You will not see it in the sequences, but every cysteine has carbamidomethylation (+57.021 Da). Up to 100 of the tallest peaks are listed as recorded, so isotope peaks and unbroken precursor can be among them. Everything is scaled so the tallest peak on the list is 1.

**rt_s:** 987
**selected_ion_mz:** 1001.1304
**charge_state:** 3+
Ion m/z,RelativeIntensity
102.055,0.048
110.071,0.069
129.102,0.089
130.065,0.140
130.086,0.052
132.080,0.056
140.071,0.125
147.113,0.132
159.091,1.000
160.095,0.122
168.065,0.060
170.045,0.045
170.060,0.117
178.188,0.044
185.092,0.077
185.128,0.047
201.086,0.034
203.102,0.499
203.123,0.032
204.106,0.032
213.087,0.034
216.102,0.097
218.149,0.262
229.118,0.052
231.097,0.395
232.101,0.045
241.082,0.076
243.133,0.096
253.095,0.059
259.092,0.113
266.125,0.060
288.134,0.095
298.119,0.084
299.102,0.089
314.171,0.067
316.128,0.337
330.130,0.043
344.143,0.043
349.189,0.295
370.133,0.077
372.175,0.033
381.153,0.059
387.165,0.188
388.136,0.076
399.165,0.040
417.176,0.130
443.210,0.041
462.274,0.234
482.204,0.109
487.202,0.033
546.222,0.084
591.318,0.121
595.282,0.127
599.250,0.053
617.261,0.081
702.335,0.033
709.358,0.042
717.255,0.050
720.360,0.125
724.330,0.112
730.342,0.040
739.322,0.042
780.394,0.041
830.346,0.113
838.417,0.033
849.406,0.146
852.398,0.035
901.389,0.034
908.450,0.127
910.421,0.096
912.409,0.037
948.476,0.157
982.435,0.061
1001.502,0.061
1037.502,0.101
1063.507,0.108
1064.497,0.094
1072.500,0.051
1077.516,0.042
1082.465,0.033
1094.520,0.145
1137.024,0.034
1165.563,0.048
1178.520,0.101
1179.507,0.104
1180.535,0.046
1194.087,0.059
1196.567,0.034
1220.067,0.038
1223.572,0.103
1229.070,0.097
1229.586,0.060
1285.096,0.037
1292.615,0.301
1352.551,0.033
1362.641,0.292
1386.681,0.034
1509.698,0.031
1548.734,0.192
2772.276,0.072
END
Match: TEWEALELTDHQWALDDVEEELMAK
Conf.: 0.99
Theoretical neutral mass: 3000.3699 Da | Intensity explained: 64% | Neutral mass: 3000.369 Da | Order taken from the database: T1-E2, E7-Q12, A14-L15
Ion assignments: 102.055 imm E, 110.071 imm H, 129.102 y_1-H2O, 130.086 y_1-NH3, 147.113 y_1, 159.091 imm W, 160.095 imm W isotope, 185.128 AL internal, 201.086 EA internal, 203.102 a_2, 204.106 a_2 isotope, 213.087 b_2-H2O, 218.149 y_2, 229.118 LD internal, 231.097 b_2, 232.101 b_2 isotope, 241.082 EE-H2O internal, 243.133 LE internal, 253.095 DH internal, 259.092 EE internal, 266.125 HQ internal, 288.134 EW-CO internal, 298.119 EW-H2O internal, 314.171 EAL internal, 316.128 EW internal, 330.130 DDV internal, 344.143 LDD internal, 349.189 y_3, 372.175 EEL internal, 381.153 DHQ internal, 387.165 WEA internal, 388.136 EEE internal, 399.165 b_3-H2O, 417.176 b_3, 462.274 y_4, 487.202 VEEE internal, 546.222 b_4, 591.318 y_5, 599.250 b_5-H2O, 617.261 b_5, 702.335 y_6-H2O, 720.360 y_6, 730.342 b_6, 849.406 y_7, 948.476 y_8, 1063.507 y_9, 1178.520 y_10, 1220.067 y_21-NH3^2, 1362.641 y_12, 1548.734 y_13

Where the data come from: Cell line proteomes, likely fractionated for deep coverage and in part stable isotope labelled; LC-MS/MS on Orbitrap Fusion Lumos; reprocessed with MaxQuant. Peptides were produced with trypsin as the protease. The instrument in this experiment was Orbitrap Fusion Lumos.